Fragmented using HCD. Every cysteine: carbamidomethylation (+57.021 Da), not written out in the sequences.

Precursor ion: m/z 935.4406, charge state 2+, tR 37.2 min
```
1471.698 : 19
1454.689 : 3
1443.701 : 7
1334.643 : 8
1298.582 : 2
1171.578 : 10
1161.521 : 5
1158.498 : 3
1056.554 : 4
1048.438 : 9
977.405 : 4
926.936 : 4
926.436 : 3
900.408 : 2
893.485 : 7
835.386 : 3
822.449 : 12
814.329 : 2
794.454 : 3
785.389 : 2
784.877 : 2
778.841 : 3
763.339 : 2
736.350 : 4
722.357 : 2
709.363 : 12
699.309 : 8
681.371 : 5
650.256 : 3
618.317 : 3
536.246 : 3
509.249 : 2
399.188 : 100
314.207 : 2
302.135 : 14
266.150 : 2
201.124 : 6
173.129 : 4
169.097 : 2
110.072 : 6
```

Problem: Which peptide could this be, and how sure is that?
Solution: SLLSGNHIAYDYHPPAD (99%)

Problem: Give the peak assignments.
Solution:
110.072	imm(H)
169.097	int PA
173.129	a2
201.124	b2
266.150	int PPA
302.135	y3
314.207	b3
399.188	y4
536.246	y5
681.371	a7
699.309	y6
709.363	b7
736.350	b13++
778.841	y14++
784.877	b14++
794.454	a8
814.329	y7
822.449	b8
835.386	y15++
893.485	b9
926.436	prec-H2O++
926.936	prec-NH3++
977.405	y8
1048.438	y9
1056.554	b10
1161.521	y10
1171.578	b11
1298.582	y11
1334.643	b12
1443.701	a13
1471.698	b13

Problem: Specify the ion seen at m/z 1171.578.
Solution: m/z 1171.578 is b11: the first 11 residues (SLLSGNHIAYD), charge 1+.